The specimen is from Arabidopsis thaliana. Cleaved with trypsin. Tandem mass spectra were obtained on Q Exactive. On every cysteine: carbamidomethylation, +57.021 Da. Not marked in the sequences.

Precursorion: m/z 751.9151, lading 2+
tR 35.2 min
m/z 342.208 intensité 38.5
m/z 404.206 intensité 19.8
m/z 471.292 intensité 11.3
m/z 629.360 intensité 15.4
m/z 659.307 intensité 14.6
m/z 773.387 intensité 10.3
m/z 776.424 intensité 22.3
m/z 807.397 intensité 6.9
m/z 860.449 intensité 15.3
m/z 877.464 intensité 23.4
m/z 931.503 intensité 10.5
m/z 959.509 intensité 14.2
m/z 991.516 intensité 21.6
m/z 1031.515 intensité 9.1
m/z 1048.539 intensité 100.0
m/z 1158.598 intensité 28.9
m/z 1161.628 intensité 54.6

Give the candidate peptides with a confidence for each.
ELVLGNTFSAVPGAK 99%

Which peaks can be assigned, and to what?
342.208 (b3) | 471.292 (y5) | 629.360 (y7) | 776.424 (y8) | 860.449 (y9-NH3) | 877.464 (y9) | 991.516 (y10) | 1031.515 (y11-NH3) | 1048.539 (y11) | 1161.628 (y12)

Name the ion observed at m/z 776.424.
m/z 776.424 is y8: the last 8 residues (FSAVPGAK), charge 1+.

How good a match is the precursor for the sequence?
The m/z should be 751.9143 in theory, so the error is +1.1 ppm.